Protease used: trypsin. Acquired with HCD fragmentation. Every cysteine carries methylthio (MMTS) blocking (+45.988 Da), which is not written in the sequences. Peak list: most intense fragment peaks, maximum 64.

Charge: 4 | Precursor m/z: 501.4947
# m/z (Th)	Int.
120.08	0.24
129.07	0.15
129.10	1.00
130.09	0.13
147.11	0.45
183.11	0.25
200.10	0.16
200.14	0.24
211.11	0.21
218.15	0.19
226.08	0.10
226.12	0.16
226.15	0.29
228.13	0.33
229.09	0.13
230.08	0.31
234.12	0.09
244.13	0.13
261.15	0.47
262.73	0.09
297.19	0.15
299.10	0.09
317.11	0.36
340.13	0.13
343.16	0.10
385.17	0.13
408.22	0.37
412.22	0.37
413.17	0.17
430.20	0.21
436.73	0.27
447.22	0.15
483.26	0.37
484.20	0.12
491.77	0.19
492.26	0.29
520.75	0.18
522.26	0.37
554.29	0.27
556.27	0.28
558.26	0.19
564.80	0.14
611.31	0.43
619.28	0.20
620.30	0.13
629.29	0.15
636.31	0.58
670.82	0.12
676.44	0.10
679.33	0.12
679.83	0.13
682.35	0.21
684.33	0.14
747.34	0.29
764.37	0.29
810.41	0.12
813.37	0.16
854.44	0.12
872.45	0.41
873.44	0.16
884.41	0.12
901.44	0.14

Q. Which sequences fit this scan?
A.
* LNDSQAPKADAQQNNFNK [99%]

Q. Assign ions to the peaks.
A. [(147.11, "y1"), (261.15, "y2"), (408.22, "y3"), (522.26, "y4"), (636.31, "y5"), (764.37, "y6"), (228.13, "b2"), (343.16, "b3"), (430.20, "b4"), (558.26, "b5"), (629.29, "b6"), (854.44, "b8"), (520.75, "b10^2+"), (556.27, "b11^2+"), (620.30, "b12^2+"), (684.33, "b13^2+"), (129.10, "y1-H2O"), (130.09, "y1-NH3"), (244.13, "y2-NH3"), (619.28, "y5-NH3"), (747.34, "y6-NH3"), (679.33, "y12-NH3^2+"), (211.11, "b2-NH3"), (413.17, "b4-NH3"), (200.14, "a2"), (200.10, "QA internal"), (226.15, "PK internal"), (229.09, "NN internal"), (230.08, "ND internal"), (297.19, "APK internal"), (299.10, "NDS-H2O internal"), (317.11, "NDS internal"), (412.22, "PKAD internal"), (483.26, "PKADA internal"), (611.31, "PKADAQ internal"), (120.08, "imm(F)"), (679.83, "y12-NH3^2+ isotope")]

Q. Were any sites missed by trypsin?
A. Yes, 1; the enzyme did not cut after K8.

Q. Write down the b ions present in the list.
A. b2, b3, b4, b5, b6, b8, b10, b11, b12 and b13.

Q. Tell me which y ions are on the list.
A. y1, y2, y3, y4, y5 and y6.